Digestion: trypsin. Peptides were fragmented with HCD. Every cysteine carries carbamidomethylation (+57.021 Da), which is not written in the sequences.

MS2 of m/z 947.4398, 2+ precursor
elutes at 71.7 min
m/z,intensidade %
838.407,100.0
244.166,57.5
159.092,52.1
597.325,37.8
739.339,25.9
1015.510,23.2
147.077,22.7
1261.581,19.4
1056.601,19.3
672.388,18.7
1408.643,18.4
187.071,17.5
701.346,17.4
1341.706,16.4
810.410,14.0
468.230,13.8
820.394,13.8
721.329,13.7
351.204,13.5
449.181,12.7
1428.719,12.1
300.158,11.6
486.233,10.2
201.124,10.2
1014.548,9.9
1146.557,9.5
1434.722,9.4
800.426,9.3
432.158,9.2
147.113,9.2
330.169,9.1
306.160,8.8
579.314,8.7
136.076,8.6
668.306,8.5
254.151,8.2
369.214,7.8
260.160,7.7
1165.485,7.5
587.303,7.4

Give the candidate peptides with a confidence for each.
EGIWFDMSQVNLDDPK
Conf.: 0.99

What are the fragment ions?
m/z 147.113: y1
m/z 159.092: W immonium
m/z 187.071: b2
m/z 244.166: y2
m/z 300.158: b3
m/z 449.181: internal-WFD
m/z 468.230: b4-18
m/z 486.233: b4
m/z 587.303: y5
m/z 701.346: y6
m/z 800.426: y7
m/z 1015.510: y9
m/z 1146.557: y10
m/z 1261.581: y11
m/z 1408.643: y12
Another precursor seems to contribute: HADGSISAVPGLTLDISLQ/2 at m/z 947.51, with y1 147.077, y2 260.160, b7 668.306, b8 739.339, b9 838.407, y10 1056.601, b15 1434.722